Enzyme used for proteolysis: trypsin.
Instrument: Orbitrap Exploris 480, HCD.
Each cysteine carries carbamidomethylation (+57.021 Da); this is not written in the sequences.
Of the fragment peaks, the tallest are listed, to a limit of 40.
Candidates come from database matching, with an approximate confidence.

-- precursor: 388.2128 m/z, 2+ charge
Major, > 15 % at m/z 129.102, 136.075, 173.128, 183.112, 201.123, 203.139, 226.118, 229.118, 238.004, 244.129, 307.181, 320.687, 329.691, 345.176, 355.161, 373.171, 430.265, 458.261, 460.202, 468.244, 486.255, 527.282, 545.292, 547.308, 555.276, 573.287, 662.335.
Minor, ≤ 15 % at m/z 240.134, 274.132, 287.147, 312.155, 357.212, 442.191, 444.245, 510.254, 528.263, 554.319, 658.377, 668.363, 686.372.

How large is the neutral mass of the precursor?
Take the m/z, subtract 1.00728, multiply what remains by 2, and you get 774.411 Da.

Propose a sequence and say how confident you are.
LDKESLA (confidence 99%)

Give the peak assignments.
201.123 (a2+), 203.139 (y2+), 229.118 (b2+), 244.129 (int DK), 287.147 (b5++), 345.176 (int KES), 355.161 (int DKE-H2O), 357.212 (b3+), 373.171 (int DKE), 458.261 (a4+), 460.202 (int DKES), 468.244 (b4-H2O+), 486.255 (b4+), 545.292 (a5+), 547.308 (y5+), 555.276 (b5-H2O+), 573.287 (b5+), 658.377 (a6+), 662.335 (y6+), 668.363 (b6-H2O+), 686.372 (b6+)

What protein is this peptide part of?
Trypsin inhibitor A (KTI3, P01070, Glycine max), residues 200 to 206; the same sequence is also encoded elsewhere (other genes: 8).